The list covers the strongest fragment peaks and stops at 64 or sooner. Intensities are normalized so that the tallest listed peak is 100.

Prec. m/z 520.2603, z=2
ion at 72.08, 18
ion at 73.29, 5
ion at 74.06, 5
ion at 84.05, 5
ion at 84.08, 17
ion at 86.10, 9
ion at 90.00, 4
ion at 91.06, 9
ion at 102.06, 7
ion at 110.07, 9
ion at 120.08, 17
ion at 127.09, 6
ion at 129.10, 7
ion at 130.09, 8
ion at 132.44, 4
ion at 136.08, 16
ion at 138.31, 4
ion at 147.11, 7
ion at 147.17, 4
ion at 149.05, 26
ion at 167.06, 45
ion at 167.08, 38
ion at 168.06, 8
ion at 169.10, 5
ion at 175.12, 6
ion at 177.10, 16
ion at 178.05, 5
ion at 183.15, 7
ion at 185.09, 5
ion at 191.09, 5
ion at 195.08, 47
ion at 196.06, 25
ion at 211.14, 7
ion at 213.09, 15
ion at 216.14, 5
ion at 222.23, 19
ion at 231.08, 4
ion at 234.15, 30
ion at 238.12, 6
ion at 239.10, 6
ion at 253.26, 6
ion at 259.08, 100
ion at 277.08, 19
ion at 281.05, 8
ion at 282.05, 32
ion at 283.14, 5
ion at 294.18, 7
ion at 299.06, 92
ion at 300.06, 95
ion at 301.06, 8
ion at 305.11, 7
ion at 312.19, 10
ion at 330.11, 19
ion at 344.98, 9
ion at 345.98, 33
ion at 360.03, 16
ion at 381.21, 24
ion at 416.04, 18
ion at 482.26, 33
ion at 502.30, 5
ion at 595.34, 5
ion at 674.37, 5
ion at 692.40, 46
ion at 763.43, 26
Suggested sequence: EM[+15.9949]APLTFSK (confidence 0.99)
PTMs: oxidation on M2
Molecular formula: C46H74N10O15S
Calculated monoisotopic mass: 1038.5056 Da
Precursor error: +0.4 ppm
Matched intensity: 37%
Source protein: Probable enoyl-CoA hydratase, mitochondrial (SMACR_02210, A0A8S8ZMR8)
Location: 110-118
Residues whose order the peaks leave open: E1-M2
Ion assignments: Imm-T at 74.06, Imm-E-H2O at 84.05, Imm-K-NH3 at 84.08, Imm-L/I at 86.10, a1 at 102.06, Imm-F at 120.08, y1-H2O at 129.10, y1-NH3 at 130.09, y1 at 147.11, b2-CH4SO at 213.09, y2-H2O at 216.14, y2 at 234.15, b2-H2O at 259.08, b2 at 277.08, internal PLT-H2O at 294.18, internal PLT at 312.19, b3-H2O at 330.11, y3 at 381.21, y4 at 482.26, y5 at 595.34, y6 at 692.40, y7 at 763.43

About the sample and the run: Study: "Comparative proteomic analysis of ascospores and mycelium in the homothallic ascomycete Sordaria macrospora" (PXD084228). Organism(s): Sordaria macrospora. The sample: genotype: wild type; medium: SWG medium. Digestion: trypsin. Note that the data were acquired on Q Exactive HF with HCD fragmentation.